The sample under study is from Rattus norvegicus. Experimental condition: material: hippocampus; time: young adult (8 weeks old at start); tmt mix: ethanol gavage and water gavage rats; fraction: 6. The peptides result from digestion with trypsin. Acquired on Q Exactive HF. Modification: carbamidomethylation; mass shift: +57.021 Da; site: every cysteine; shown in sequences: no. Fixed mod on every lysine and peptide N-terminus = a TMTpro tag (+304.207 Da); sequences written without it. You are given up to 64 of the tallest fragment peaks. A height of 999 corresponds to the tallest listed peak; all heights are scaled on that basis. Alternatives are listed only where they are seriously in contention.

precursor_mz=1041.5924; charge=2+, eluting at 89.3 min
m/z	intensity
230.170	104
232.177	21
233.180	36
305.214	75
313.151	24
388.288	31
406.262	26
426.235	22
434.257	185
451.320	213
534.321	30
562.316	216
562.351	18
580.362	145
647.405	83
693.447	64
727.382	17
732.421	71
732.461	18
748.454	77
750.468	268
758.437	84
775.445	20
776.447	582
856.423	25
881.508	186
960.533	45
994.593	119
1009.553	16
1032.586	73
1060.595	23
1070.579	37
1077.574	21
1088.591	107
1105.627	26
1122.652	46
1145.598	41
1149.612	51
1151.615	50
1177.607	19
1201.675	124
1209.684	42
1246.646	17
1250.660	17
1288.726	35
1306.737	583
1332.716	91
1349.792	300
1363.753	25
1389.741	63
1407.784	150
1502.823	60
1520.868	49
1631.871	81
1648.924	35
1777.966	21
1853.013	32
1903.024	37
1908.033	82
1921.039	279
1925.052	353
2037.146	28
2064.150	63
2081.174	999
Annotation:
  451.320 y1 +K
  580.362 y2 +E
  693.447 y3 +L
  750.468 y4 +G
  881.508 y5 +M
  994.593 y6 +L
  1122.652 y7 +Q
  1209.684 y8 +S
  1306.737 y9 +P
  1407.784 y10 +T
  1520.868 y11 +L
  1648.924 y12 +Q
  434.257 b1 +E
  562.316 b2 +Q
  776.447 b4 +LT
  960.533 b6 +PS
  1088.591 b7 +Q
  1201.675 b8 +L
  1332.716 b9 +M
  1389.741 b10 +G
  1502.823 b11 +L
  1631.871 b12 +E
  562.351 y2-H2O
  732.461 y4-H2O
  1105.627 y7-NH3
  1288.726 y9-H2O
  758.437 b4-H2O
  1070.579 b7-H2O
  406.262 a1
  534.321 a2
  647.405 a3
  748.454 a4
  1060.595 a7
  1032.586 parent-H2O^2+
  313.151 internal-PSQ
  426.235 internal-PSQL
  305.214 cleaved tag
Proposed peptides:
#1 EQLTPSQLMGLEK (confidence 99%)
PTMs: only the fixed ones; Cleavages seen: 12 of 12; Organism: Rattus norvegicus; Order not fixed by the main ion series: none